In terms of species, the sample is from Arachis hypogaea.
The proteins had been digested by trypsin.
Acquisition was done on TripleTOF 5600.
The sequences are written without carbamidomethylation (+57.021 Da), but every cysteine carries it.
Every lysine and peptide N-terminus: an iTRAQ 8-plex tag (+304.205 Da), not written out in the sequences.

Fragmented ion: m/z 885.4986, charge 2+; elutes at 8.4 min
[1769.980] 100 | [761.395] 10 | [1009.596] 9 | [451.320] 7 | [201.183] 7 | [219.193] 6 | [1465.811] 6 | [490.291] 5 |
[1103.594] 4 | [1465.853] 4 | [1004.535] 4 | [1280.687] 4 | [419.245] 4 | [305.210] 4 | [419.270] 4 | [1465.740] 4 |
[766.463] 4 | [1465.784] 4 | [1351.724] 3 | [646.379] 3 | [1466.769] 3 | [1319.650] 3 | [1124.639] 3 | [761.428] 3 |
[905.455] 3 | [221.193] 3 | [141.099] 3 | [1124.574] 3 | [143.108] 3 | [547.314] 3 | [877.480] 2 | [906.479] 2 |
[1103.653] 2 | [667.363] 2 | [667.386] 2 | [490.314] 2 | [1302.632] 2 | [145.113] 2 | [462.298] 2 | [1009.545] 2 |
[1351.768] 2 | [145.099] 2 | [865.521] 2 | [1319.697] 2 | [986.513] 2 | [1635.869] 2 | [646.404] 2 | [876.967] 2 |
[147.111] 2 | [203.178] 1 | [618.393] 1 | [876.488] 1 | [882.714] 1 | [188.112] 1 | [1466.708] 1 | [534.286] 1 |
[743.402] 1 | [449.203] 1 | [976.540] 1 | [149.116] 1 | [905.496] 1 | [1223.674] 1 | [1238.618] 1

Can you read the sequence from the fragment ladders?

The precursor's neutral mass is 1768.983 Da, given m/z 885.4986 and charge 2+.

y ladder, starting at 19.018 for water plus a proton, read from the C-terminus:
y1 451.320: +432.302 = K(+304.21)
y3 667.386: +216.066 = possibly D + T, or E + S
y4 766.463: +99.077 = V
y5 865.521: +99.058 = V
y 1223.674: +358.153 = a gap of unknown composition
y 1280.687: +57.013 = G
y 1351.724: +71.037 = A
From the end of the y ladder to the whole peptide (MH+): 418.27 = N with the terminal +304.21

b fragments, read from the N-terminus, starting with one proton (1.007):
b2 490.291: +489.284 = possibly A + N, or G + Q, after taking off the terminal +304.21
b3 547.314: +57.023 = G
b4 646.379: +99.065 = V
b5 761.395: +115.016 = a gap consistent with D
b7 905.455: +144.060 = possibly G + S
b8 1004.535: +99.080 = V
b9 1103.594: +99.059 = V
MH+ - H2O - last b ion: 648.39 = a gap of unknown composition

So far the sequence reads NAGV[gap 115.016][gap 144.060]VV[gap 216.066]K, with masses in place of the unread parts.

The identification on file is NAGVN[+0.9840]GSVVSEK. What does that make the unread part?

N[+0.9840] accounts for the 115.016 gap (calc. 115.027).
GS accounts for the 144.060 gap (calc. 144.053).
SE accounts for the 216.066 gap (calc. 216.075).
Total: 1768.978 Da calculated, 1768.983 Da from the precursor.

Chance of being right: 99%
Ions assigned:
  451.320 y1
  667.386 y3
  766.463 y4
  865.521 y5
  1009.596 y7
  1223.674 y9
  1280.687 y10
  1351.724 y11
  490.291 b2
  547.314 b3
  646.379 b4
  761.395 b5
  905.455 b7
  1004.535 b8
  1103.594 b9
  1319.697 b11
  667.363 y11-H2O^2
  743.402 b5-H2O
  986.513 b8-H2O
  1302.632 b11-NH3
  462.298 a2
  876.488 precursor-H2O^2
  876.967 precursor-NH3^2
  1769.980 precursor
  305.210 intact tag